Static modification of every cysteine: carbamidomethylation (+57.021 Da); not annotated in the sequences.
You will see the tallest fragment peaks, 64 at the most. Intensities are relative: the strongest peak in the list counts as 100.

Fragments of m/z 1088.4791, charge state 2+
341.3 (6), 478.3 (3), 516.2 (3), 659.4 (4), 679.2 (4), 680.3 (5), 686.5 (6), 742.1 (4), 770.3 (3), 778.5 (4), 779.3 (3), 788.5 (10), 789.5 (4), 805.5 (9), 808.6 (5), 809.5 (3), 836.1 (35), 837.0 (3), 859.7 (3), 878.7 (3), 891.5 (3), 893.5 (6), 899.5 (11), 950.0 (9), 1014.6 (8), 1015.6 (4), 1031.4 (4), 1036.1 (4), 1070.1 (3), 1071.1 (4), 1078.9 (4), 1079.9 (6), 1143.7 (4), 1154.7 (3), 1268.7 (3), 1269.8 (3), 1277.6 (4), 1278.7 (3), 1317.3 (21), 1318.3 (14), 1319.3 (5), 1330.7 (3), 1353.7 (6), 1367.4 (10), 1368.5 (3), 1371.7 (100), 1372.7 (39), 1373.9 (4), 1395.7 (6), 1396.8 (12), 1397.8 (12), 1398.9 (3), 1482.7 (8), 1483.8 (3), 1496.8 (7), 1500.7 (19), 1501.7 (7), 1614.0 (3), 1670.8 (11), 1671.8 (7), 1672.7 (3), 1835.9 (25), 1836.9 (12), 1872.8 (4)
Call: YNLDGLEPMEDYEEHPPK
Match confidence: 99%
PTMs: none
Molecular formula: C96H138N22O34S
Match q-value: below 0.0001
Protein's organism: Eubacterium limosum
Measured neutral mass: 2174.944 Da
Residues whose order the peaks leave open: Y1-N2, G5-L6, P8-M9, Y12-H15, P16-K18
Explained peaks:
  1371.7 y11
  1372.7 y11 isotope
  836.1 y14²⁺
  1835.9 b15
  1500.7 y12
  1836.9 b15 isotope
  899.5 y7
  1670.8 y14
  788.5 b7-NH3
  950.0 y16²⁺
  805.5 b7
  1014.6 y8
  1482.7 y12-H2O
  1501.7 y12 isotope
  1671.8 y14 isotope
  893.5 y15²⁺
  686.5 y11²⁺
  341.3 y3
  1353.7 y11-H2O
  1143.7 y9
  659.4 b6-NH3
  1277.6 b11
  789.5 b7-NH3 isotope
  1278.7 b11 isotope

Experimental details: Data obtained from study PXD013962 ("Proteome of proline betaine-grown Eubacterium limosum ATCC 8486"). The sample was obtained from Eubacterium limosum. Anaerobic cultures harvested at OD600 0.45; cryogrinding, RIPA and urea/thiourea lysis, TCA precipitation, trypsin digestion; 2D LC (high-pH C18, 8 fractions, then low-pH C18) on Orbitrap Fusion with CID/ETD ion-trap MS2. Experimental condition: strain: ATCC 8486; material: cells; medium: defined medium with 50 mM proline betaine; treatment: growth substrate proline betaine. Proteolysis was carried out with trypsin. The spectra were recorded on Orbitrap Fusion. Fragment tolerance: 0.5 m/z.